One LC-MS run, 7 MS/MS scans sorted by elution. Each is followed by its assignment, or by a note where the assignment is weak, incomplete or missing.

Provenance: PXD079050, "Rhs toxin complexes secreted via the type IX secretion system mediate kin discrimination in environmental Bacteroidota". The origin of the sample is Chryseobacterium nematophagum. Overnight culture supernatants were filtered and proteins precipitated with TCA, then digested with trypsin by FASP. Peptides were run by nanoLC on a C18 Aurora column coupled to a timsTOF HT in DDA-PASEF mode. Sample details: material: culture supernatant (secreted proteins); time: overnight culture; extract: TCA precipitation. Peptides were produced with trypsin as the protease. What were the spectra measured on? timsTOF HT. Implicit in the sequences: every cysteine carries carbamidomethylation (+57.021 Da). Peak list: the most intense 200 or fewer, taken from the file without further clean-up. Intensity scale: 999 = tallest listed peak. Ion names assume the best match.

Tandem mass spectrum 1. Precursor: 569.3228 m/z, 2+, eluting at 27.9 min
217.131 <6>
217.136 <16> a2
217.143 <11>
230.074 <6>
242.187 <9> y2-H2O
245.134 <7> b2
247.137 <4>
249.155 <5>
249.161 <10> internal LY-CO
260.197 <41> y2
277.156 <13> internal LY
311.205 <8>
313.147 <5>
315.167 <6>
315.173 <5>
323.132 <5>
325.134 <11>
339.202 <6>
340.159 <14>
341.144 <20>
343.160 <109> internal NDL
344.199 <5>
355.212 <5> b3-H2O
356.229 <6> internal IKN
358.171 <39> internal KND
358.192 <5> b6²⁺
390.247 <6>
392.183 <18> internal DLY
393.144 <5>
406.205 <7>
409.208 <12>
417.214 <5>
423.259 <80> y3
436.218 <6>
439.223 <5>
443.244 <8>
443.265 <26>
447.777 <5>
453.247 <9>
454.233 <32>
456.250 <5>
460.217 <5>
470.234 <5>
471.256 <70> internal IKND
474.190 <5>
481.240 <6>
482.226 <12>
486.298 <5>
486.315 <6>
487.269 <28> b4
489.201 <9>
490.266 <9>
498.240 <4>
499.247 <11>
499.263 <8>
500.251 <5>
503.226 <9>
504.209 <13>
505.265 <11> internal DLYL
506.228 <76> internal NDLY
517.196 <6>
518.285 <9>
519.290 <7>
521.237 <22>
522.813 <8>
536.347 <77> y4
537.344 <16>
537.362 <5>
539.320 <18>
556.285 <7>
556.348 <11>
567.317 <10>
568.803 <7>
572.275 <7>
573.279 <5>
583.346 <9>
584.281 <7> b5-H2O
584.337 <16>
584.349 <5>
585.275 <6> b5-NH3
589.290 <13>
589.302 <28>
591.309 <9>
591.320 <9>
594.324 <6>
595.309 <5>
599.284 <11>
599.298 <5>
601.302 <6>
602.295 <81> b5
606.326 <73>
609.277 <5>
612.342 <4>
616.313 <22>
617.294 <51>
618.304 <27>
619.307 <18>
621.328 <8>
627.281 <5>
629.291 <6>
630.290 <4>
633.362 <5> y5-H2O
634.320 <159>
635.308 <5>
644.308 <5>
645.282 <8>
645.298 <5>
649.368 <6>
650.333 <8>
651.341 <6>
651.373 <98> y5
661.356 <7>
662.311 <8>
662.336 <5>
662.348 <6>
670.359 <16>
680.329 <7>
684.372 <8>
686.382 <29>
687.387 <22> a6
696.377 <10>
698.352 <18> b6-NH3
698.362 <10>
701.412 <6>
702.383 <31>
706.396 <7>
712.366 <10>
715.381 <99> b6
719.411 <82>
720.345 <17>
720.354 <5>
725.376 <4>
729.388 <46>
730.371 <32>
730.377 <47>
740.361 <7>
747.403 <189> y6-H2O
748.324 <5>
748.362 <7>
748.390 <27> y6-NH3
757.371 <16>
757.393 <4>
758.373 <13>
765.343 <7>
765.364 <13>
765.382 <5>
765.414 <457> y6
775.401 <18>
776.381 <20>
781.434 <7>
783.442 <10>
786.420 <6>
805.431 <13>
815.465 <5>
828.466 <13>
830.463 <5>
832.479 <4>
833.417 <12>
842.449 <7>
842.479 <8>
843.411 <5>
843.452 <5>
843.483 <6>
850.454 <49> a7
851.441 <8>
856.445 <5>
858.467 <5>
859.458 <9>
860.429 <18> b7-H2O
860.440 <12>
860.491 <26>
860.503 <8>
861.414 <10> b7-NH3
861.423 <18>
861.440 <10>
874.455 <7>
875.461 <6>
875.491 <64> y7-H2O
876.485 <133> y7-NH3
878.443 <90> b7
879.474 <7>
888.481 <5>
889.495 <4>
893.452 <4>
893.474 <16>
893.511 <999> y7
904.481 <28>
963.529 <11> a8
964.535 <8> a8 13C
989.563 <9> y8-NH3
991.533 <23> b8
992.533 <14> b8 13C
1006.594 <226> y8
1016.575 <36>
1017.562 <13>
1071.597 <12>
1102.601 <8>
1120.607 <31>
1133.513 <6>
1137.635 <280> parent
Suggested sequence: MIKNDLYLK
Conf.: 99%
PTMs: none
Monoisotopic mass: 1136.6264 Da
Share of listed intensity explained: 65%
Source protein: Uroporphyrinogen decarboxylase (hemE, A0A3M7LEF6)
Measured neutral mass: 1136.631 Da

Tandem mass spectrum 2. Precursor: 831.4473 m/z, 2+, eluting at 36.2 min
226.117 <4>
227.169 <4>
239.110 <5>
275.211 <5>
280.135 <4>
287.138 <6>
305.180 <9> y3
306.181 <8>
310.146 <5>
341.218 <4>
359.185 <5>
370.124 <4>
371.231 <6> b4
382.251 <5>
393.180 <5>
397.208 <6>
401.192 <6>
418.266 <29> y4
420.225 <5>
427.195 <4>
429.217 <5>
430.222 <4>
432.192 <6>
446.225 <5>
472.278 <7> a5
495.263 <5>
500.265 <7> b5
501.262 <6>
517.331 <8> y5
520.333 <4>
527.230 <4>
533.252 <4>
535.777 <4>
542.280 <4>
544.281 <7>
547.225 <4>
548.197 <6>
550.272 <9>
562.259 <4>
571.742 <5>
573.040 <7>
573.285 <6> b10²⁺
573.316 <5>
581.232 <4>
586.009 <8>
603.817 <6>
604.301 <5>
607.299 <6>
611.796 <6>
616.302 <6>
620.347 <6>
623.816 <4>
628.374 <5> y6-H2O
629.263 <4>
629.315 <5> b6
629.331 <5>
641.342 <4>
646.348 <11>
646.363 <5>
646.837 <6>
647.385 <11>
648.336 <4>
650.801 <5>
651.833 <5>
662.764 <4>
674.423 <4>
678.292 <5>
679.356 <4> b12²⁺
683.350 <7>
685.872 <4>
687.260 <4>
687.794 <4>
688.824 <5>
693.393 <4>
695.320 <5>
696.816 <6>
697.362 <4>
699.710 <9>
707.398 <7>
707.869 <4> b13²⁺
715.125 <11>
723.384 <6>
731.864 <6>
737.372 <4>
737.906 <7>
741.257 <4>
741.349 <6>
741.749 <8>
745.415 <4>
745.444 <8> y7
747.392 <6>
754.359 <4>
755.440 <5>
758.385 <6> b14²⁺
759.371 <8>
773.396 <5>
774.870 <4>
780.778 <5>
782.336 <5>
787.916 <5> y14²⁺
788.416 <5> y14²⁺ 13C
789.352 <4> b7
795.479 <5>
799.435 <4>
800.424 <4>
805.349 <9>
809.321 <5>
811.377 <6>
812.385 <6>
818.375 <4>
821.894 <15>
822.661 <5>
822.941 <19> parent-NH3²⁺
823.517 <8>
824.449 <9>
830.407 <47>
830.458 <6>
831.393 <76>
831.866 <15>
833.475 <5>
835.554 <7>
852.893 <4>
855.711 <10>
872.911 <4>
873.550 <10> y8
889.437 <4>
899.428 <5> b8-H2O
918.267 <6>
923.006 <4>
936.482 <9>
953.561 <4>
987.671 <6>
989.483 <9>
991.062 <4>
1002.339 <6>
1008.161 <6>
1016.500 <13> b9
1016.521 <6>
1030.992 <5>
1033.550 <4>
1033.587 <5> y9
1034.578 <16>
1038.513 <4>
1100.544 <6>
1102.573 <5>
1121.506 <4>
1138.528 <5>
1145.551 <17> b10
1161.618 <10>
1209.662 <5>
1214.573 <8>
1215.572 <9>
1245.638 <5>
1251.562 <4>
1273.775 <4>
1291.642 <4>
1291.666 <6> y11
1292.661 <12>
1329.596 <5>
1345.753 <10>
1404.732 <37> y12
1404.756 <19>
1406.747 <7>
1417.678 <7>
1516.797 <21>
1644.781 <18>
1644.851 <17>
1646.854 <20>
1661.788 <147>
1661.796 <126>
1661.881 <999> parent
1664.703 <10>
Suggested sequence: SGILEECKVEVLGTK
Conf.: 90%
PTMs: only the fixed ones
Monoisotopic mass: 1660.8706 Da
Share of listed intensity explained: 49%
Source protein: Carbamoyl phosphate synthase large chain (carB, A0A3M7TH00)
Measured neutral mass: 1660.880 Da

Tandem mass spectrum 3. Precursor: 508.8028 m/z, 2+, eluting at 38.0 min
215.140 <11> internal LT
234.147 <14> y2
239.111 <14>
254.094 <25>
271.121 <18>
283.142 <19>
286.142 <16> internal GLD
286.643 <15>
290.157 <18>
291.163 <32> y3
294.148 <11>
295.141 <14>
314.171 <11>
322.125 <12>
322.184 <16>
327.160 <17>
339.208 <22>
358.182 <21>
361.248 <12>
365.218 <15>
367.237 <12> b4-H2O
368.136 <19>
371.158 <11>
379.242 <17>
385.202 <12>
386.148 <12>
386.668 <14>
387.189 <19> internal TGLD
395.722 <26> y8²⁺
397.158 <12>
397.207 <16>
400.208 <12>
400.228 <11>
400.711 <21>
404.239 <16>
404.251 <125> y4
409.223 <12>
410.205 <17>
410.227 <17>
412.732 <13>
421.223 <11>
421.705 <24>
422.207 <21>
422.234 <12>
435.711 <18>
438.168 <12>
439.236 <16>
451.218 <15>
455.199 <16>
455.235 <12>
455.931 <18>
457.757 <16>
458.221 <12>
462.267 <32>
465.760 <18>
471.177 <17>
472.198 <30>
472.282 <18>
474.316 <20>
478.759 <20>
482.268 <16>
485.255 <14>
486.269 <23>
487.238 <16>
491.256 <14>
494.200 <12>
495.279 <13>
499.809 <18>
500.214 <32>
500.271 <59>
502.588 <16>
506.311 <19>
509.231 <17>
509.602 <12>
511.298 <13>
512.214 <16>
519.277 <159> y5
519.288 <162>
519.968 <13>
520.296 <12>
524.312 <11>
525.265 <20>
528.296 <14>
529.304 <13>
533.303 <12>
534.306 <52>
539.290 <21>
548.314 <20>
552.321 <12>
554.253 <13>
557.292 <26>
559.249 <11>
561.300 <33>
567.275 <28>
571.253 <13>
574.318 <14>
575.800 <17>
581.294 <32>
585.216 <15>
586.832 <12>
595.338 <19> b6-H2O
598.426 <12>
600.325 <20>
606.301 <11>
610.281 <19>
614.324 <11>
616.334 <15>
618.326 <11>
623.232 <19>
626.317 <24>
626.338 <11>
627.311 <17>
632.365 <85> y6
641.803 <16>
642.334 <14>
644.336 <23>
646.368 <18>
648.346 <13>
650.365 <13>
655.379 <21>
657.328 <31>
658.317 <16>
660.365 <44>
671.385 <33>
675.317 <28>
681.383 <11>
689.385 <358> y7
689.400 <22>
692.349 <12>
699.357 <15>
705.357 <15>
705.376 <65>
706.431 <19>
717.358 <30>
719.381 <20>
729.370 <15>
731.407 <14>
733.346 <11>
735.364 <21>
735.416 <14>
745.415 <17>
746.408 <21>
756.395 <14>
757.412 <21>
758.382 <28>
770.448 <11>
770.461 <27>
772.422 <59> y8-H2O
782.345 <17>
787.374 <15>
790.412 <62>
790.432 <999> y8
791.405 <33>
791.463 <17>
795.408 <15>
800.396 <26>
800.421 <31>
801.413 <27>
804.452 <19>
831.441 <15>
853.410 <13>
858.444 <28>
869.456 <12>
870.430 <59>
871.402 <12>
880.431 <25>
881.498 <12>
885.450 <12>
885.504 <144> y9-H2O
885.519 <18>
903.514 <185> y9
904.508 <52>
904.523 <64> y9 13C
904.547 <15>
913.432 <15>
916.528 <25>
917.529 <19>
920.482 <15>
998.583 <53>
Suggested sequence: ILTGLDLGSK
Conf.: 99%
PTMs: none
Monoisotopic mass: 1015.5914 Da
Share of listed intensity explained: 42%
Measured neutral mass: 1015.591 Da

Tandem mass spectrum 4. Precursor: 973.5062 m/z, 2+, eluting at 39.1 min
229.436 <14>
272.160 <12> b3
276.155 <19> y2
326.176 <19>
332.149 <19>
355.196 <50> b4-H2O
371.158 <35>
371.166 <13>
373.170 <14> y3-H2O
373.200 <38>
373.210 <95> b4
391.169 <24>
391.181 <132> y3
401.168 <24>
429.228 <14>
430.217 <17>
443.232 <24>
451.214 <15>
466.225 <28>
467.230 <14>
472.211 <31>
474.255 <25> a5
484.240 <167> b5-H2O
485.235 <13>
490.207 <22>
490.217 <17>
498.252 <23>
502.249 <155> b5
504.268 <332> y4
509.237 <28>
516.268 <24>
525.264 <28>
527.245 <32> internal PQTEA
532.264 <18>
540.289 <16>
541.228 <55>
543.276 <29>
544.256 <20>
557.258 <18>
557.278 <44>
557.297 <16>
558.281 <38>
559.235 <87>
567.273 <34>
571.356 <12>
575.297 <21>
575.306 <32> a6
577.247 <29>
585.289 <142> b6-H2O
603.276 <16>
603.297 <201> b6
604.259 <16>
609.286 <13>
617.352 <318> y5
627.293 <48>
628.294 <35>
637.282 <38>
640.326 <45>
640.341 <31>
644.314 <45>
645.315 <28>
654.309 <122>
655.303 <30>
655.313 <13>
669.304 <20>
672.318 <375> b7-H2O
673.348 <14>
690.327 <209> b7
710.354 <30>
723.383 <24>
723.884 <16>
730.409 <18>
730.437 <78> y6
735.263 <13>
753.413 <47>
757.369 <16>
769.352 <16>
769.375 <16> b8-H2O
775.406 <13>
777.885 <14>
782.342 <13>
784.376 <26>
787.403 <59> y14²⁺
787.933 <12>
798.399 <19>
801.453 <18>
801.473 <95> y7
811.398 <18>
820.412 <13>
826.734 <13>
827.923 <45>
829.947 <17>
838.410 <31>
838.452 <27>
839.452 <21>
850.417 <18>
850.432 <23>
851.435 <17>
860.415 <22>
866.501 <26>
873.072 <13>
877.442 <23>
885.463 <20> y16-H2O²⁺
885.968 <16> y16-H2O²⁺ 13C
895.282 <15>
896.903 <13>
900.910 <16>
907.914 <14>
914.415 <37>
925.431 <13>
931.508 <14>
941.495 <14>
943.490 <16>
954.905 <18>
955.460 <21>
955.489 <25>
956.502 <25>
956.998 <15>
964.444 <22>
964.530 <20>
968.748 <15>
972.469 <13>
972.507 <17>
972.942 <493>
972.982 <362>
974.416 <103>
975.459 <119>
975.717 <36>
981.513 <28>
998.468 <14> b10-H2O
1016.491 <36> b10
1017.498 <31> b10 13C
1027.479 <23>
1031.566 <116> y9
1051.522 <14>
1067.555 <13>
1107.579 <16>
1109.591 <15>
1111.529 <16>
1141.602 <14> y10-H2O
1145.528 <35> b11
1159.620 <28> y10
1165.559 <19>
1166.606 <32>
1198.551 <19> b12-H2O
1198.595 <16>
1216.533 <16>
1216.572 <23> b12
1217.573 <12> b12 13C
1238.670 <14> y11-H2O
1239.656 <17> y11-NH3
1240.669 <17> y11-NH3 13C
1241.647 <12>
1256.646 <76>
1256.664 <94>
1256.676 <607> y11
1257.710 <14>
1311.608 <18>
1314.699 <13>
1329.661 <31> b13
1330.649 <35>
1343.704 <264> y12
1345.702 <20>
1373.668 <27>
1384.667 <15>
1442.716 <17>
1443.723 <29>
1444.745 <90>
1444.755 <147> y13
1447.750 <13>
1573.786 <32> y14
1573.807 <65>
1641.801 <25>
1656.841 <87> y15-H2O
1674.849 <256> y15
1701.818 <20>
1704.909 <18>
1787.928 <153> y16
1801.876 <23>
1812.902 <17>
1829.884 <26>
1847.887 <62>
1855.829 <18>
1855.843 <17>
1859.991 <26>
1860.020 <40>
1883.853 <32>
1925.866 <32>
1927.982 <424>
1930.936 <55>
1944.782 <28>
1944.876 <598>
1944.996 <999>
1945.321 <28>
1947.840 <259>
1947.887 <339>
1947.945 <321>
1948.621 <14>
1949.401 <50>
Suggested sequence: SAITETSPQTEAIIIDEK
Conf.: 99%
PTMs: none
Monoisotopic mass: 1944.9892 Da
Share of listed intensity explained: 37%
Measured neutral mass: 1944.998 Da

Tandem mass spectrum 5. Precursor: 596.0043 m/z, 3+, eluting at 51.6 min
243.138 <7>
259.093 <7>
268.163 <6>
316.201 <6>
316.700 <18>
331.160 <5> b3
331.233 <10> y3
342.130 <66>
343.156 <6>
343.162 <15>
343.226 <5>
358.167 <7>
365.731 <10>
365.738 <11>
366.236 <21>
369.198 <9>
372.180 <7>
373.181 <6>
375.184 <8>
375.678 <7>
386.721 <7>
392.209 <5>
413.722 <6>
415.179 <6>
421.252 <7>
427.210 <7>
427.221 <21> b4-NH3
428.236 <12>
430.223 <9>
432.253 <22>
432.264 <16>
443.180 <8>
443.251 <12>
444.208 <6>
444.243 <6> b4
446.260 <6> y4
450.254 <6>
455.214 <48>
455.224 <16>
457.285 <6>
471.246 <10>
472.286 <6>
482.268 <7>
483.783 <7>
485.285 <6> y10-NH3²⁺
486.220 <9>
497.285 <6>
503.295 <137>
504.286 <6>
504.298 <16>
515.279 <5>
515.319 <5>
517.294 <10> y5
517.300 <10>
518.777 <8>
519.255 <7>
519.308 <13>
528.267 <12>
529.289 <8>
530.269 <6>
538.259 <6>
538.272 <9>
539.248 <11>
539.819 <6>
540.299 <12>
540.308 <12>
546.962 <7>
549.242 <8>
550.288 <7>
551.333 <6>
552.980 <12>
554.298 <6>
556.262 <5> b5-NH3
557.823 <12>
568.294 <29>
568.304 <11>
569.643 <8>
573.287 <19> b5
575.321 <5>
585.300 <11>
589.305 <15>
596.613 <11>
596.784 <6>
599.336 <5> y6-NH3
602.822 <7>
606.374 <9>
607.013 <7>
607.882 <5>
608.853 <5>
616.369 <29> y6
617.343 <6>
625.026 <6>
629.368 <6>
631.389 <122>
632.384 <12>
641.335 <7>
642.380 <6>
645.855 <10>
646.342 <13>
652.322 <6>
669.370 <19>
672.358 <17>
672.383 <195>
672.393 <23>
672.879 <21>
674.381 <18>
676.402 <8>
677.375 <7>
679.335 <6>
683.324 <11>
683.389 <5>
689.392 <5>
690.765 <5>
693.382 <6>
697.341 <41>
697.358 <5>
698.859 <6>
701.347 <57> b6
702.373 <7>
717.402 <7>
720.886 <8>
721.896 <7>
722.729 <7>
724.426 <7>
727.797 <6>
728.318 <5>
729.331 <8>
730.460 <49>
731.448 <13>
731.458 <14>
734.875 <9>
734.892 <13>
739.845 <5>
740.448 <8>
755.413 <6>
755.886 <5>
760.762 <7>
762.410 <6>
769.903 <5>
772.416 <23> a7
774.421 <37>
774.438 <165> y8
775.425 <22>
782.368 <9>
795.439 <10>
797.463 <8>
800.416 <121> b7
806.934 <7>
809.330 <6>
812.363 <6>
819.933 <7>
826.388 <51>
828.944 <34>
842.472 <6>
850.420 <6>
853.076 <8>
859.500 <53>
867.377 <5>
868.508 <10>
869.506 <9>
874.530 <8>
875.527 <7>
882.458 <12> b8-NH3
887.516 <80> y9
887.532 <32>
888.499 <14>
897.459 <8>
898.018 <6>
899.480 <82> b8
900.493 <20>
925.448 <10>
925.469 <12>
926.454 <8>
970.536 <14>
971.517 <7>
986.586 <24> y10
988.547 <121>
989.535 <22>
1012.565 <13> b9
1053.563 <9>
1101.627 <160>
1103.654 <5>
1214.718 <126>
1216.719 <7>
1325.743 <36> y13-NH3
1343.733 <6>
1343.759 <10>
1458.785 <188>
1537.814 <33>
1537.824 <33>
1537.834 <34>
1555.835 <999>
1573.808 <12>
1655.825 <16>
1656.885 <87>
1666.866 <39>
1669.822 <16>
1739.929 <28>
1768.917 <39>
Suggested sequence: SKDIEQVVITGVADIAK
Conf.: 99%
PTMs: none
Monoisotopic mass: 1784.9884 Da
Share of listed intensity explained: 15%
Measured neutral mass: 1784.991 Da
Apparently also in the isolation window: MTPDEILEEVKASGLR, charge 3, m/z 596.65; its peaks: y4 432.253, y5 503.295, y6 631.389, y7 730.460, y8 859.500, y9 988.547, y10 1101.627, y12 1343.759, y13 1458.785, y14 1555.835, y15 1656.885

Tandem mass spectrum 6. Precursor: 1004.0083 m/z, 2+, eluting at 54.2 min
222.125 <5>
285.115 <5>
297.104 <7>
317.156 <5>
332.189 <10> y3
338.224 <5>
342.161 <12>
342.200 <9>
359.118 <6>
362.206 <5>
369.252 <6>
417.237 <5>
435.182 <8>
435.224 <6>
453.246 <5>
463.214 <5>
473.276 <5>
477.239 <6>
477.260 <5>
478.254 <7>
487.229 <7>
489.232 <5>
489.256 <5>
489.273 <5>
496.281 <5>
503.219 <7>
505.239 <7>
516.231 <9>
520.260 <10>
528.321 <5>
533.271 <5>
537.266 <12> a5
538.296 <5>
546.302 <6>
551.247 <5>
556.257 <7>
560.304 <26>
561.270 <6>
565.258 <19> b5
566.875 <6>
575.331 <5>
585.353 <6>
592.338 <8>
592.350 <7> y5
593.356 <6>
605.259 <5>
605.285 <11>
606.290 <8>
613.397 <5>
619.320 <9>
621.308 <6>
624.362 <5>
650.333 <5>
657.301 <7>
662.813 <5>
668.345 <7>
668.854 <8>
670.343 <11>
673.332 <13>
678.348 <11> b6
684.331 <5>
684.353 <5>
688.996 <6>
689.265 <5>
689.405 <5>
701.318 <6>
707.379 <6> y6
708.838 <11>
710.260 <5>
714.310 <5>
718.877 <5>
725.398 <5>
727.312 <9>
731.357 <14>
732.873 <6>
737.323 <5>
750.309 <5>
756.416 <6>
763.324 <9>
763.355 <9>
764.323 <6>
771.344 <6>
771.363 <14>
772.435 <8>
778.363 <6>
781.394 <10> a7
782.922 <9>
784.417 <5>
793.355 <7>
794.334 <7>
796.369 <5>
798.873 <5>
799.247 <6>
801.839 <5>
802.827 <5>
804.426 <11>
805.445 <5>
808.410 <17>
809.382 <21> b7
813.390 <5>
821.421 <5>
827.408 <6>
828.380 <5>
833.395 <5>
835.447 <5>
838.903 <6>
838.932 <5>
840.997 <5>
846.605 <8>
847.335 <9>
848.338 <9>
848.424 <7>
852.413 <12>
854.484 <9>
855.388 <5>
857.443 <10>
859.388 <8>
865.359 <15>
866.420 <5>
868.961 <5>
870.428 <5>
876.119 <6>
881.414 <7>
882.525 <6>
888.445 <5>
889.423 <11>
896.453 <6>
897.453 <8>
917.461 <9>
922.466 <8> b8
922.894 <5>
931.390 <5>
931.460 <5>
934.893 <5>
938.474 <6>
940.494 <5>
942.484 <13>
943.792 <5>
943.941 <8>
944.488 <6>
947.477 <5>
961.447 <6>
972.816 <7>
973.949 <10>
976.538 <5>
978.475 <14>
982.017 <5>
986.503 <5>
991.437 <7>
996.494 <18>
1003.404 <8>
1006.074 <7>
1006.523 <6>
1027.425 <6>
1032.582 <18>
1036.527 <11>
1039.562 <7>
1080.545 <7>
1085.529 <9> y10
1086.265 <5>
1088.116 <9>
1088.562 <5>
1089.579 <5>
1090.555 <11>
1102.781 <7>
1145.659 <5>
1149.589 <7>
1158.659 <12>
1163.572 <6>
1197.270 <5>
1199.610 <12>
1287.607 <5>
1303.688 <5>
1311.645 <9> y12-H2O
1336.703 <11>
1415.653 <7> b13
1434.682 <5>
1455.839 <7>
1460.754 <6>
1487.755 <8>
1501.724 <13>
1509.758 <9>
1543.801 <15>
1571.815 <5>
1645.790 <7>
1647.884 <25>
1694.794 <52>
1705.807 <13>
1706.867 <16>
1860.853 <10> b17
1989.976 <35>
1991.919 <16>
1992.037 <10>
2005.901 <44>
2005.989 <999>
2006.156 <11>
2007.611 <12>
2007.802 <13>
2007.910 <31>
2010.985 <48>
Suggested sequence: KGESYLMLGSSFDFLNAK
Conf.: 60%
Measured neutral mass: 2006.002 Da

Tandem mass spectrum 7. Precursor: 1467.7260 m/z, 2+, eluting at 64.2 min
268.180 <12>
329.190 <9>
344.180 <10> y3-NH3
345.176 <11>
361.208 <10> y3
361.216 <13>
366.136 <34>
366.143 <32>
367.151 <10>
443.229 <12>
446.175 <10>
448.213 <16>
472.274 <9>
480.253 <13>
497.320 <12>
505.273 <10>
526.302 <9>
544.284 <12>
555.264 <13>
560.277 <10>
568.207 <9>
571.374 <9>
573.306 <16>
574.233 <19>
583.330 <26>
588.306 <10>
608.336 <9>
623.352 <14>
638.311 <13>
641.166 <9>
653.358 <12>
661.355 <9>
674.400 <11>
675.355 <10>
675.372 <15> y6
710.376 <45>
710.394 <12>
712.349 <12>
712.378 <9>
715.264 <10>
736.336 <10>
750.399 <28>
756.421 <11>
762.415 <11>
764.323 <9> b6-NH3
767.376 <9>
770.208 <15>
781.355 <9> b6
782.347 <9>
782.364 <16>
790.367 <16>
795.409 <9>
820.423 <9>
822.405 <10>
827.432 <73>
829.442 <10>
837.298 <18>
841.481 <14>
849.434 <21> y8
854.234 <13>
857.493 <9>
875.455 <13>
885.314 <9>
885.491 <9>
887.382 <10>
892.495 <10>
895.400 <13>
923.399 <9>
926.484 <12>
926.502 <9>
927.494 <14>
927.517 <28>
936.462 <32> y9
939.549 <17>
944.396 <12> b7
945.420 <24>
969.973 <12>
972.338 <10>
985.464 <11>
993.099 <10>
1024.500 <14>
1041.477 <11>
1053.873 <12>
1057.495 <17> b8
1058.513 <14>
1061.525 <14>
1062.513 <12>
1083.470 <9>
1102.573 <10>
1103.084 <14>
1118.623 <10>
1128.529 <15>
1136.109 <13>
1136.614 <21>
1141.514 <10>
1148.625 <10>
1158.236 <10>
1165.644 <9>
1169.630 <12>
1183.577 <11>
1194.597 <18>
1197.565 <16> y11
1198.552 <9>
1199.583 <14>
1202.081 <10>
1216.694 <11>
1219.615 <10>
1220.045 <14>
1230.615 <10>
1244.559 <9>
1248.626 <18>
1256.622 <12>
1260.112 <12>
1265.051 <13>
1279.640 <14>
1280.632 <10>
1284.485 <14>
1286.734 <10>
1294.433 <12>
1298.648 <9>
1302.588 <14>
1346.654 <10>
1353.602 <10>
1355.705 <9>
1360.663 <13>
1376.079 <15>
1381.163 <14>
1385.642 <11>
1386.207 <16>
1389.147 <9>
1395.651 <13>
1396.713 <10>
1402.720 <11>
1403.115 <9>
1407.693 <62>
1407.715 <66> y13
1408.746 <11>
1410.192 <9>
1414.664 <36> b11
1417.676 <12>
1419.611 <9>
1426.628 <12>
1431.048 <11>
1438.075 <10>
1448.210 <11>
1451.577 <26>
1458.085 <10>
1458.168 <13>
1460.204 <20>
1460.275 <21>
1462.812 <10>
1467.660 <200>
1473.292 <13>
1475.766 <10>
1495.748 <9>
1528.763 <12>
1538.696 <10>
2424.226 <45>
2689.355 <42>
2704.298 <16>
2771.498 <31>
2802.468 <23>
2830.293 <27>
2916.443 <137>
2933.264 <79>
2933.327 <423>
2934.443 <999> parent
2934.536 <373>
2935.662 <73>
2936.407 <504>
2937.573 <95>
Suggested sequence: IFQDNYYIEDIIPLNFSSSNSIVDK
Conf.: 90%
PTMs: none
Monoisotopic mass: 2933.4335 Da
Share of listed intensity explained: 24%
Source protein: Uncharacterized protein (D1632_04400, A0A3M7LFU8)
Measured neutral mass: 2933.437 Da